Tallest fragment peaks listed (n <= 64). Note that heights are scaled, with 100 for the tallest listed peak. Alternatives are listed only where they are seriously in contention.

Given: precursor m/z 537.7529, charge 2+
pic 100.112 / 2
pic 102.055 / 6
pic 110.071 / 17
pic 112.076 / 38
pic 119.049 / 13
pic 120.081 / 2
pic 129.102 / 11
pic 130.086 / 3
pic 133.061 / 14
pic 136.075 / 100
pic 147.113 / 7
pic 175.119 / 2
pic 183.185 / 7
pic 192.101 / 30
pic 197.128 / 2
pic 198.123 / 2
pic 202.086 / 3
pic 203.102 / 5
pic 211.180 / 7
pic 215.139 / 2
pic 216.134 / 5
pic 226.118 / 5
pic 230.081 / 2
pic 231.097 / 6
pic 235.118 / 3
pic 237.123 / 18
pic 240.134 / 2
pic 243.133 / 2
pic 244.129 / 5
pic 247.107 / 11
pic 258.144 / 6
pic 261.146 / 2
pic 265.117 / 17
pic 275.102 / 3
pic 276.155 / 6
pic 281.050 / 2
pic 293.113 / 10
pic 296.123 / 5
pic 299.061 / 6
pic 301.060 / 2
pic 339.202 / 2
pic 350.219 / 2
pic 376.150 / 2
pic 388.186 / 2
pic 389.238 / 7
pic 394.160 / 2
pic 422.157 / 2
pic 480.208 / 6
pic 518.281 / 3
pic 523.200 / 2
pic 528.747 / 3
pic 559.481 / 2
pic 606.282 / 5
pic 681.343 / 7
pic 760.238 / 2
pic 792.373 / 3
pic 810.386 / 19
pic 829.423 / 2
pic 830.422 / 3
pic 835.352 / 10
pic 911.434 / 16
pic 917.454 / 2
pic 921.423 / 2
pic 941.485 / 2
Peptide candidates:
  YTEYEIEK	very high, 99%
Mods: none; Elemental formula: C49H71N9O18; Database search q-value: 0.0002; Protein match: Glutamate dehydrogenase (bma-gdh-1.2, A0A0K0JY49); Species: Brugia malayi; Measured neutral mass: 1073.491 Da
Peaks accounted for:
m/z 136.075: imm. Y
m/z 810.386: y6
m/z 237.123: a2
m/z 265.117: b2
m/z 911.434: y7
m/z 247.107: b2-H2O
m/z 129.102: y1-H2O
m/z 293.113: EY internal
m/z 389.238: y3
m/z 681.343: y5
m/z 147.113: y1
m/z 231.097: TE internal
m/z 258.144: y2-H2O
m/z 102.055: imm. E
m/z 276.155: y2
m/z 203.102: TE-CO internal
m/z 528.747: precursor-H2O 2+
m/z 130.086: y1-NH3
m/z 518.281: y4
m/z 792.373: y6-H2O
m/z 275.102: EY-H2O internal
m/z 243.133: EI internal
m/z 394.160: b3
m/z 215.139: EI-CO internal
m/z 376.150: b3-H2O
m/z 422.157: EYE internal
m/z 523.200: TEYE internal

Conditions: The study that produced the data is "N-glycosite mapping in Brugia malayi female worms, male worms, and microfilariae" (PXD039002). This one is from Brugia malayi. Sample details: material: whole worms; time: adult female; treatment: PNGase F deglycosylation in 18O water; extract: total tryptic peptides (no enrichment). The sample was digested using trypsin. The spectra come from Q Exactive, and fragmentation was by HCD.